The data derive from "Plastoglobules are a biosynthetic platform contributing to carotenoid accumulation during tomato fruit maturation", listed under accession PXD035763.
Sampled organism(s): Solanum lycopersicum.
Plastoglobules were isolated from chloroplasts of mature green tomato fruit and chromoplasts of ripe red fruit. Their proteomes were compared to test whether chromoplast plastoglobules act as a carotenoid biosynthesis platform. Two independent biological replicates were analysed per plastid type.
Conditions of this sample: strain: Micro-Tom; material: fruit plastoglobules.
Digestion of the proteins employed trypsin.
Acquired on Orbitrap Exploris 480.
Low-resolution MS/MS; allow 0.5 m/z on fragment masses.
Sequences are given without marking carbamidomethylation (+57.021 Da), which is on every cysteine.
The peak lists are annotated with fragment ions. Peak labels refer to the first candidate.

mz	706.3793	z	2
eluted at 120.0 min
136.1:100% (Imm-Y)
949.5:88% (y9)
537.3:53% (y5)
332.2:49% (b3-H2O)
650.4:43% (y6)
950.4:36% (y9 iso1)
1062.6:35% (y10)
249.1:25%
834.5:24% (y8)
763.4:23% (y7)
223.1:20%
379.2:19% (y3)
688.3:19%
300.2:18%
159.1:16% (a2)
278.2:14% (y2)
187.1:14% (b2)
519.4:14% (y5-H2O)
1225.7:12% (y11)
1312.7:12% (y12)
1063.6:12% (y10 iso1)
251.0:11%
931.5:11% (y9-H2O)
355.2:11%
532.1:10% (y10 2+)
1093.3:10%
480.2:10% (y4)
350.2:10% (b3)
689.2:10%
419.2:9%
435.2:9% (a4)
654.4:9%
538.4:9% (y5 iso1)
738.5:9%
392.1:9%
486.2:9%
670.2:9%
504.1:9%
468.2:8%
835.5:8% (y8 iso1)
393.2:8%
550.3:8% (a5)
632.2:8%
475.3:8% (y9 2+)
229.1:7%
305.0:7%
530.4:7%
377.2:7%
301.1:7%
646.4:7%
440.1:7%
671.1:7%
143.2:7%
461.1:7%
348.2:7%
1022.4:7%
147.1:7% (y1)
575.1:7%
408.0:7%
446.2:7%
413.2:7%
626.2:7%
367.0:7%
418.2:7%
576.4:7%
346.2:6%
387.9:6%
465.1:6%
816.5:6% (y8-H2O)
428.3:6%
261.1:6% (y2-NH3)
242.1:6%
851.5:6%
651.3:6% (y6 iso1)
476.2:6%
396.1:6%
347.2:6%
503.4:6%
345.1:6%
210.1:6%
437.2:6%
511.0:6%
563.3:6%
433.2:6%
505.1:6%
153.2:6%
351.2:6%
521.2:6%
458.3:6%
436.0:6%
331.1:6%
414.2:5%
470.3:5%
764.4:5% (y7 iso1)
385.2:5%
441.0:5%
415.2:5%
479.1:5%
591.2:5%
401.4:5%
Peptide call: VSYIDAILGTTMK
Estimated confidence: 0.99
Formula: C63H106N14O20S; Theoretical neutral mass: 1410.7429 Da; Share of listed intensity explained: 56%; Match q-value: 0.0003; Protein: Uncharacterized protein (LOC101246094, A0A3Q7EQV5); Species: Solanum lycopersicum; Precursor neutral mass: 1410.744 Da